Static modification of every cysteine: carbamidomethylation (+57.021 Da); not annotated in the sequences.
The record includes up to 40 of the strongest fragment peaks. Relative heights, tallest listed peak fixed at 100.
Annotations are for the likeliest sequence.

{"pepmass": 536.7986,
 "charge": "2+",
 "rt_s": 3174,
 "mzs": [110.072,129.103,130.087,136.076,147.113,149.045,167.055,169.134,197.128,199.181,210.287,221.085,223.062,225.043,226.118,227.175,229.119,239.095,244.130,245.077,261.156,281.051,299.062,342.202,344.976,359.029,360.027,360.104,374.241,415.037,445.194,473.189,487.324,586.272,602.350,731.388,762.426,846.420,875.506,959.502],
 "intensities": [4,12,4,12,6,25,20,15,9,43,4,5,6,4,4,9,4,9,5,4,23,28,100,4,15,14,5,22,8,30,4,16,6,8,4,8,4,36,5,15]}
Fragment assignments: 129.103 y1-H2O; 130.087 y1-NH3; 147.113 y1; 199.181 a2; 227.175 b2; 244.130 y2-NH3; 261.156 y2; 342.202 b3; 360.104 int DED; 374.241 y3; 473.189 int LDED; 487.324 y4; 586.272 b5; 602.350 y5; 731.388 y6; 846.420 y7; 959.502 y8
Call: ILDEDLINK [confident, 99%]
Elemental formula: C47H81N11O17 | Intensity explained: 41% | Cleavages seen: 8 of 8 | Protein match: CRISPR-associated Cas3 family helicase (CD630_29780, Q184G8) | Protein positions: 142-150 | Organism: Clostridioides difficile | Precursor neutral mass: 1071.583 Da | Order taken from the database: none

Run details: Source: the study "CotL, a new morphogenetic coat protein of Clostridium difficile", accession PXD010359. The sample is from Clostridioides difficile 630. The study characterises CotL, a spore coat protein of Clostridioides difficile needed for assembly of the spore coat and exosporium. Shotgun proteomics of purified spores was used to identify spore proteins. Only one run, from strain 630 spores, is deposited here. Recorded for this sample: strain: 630; material: spores; extract: total spore proteins, urea 8 M. The sample was digested using trypsin. The mass spectrometer used was Q Exactive HF, with HCD as the fragmentation method.